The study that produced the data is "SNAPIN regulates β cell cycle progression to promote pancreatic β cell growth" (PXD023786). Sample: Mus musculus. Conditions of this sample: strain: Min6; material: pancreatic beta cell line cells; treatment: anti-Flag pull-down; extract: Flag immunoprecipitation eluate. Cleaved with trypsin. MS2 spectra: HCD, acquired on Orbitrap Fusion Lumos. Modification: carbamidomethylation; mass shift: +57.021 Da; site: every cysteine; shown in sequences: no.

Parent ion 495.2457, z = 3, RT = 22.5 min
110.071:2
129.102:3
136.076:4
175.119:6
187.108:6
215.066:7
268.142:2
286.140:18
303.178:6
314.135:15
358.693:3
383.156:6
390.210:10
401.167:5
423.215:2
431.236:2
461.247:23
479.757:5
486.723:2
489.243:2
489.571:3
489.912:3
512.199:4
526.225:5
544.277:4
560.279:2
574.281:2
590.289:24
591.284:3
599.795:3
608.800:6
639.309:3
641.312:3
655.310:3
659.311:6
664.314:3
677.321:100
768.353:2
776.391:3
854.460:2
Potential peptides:
1. [-17.0265]-QREELEREQQR | 0.99
Modified residues: cyclisation to pyroglutamate on the N-terminus
Precursor error: -1.5 ppm
Matched intensity: 19%
From protein: Biogenesis of lysosome-related organelles complex 1 subunit 6 (Bloc1s6, Q9R0C0)
Residues: 144-154
Species: Mus musculus
Precursor neutral mass: 1482.715 Da
Order taken from the database: Q1-R2
Assignments:
* 175.119 = y_1
* 268.142 = b_2
* 303.178 = y_2
* 358.693 = y_5++
* 423.215 = y_6++
* 431.236 = y_3
* 479.757 = y_7++
* 489.243 = parent-H2O+++
* 489.571 = parent-NH3+++
* 526.225 = b_4
* 544.277 = y_8++
* 560.279 = y_4
* 591.284 = b_9++
* 599.795 = y_9-H2O++
* 608.800 = y_9++
* 639.309 = b_5
* 655.310 = b_10++
* 768.353 = b_6